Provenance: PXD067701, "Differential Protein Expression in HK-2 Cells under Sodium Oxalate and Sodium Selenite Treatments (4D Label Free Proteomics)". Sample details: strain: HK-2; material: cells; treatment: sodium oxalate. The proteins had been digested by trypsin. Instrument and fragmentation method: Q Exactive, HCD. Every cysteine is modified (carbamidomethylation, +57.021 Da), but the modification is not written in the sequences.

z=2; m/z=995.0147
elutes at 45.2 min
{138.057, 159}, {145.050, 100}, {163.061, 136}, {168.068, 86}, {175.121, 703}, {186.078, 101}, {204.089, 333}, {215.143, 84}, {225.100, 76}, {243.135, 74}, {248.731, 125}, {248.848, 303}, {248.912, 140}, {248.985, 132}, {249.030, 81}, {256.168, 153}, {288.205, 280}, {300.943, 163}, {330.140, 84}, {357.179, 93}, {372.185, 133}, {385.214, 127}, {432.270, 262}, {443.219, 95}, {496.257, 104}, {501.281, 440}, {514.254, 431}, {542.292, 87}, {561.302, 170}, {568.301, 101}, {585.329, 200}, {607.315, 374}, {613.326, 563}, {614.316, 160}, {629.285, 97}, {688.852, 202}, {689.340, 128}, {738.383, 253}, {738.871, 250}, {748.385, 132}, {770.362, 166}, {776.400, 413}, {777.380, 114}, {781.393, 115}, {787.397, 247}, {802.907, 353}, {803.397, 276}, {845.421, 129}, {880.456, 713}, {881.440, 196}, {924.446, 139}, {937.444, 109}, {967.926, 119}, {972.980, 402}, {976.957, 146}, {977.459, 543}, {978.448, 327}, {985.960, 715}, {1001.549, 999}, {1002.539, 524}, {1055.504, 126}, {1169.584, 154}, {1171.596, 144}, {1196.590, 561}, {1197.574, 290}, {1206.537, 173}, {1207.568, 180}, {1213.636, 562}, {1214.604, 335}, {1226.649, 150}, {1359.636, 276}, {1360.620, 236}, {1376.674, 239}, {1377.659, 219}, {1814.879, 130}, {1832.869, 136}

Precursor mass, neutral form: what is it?
1988.015 Da, the result of (m/z minus 1.00728) times 2.

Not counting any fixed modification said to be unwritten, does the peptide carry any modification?
Modifications to report: none.

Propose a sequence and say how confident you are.
* AALEEVYPDLTPEETRR: 99%

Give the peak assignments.
y1: 175.121
y3: 432.270
y4: 561.302
y6: 787.397
y8: 1001.549
y8^2: 501.281
y10: 1213.636
y10^2: 607.315
y11: 1376.674
y11^2: 688.852
y12^2: 738.383
y13^2: 802.907
b3: 256.168
b4: 385.214
b5: 514.254
b6: 613.326
b7: 776.400
b16: 1814.879
y10-17: 1196.590
y11-17: 1359.636
a6: 585.329
ALEE internal: 443.219

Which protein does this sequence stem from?
5'-3' exoribonuclease 2 (XRN2, Q9H0D6), residues 660 to 676.

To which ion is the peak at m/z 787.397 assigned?
m/z 787.397 is due to y6, that is, the last 6 residues (PEETRR), charge 1+.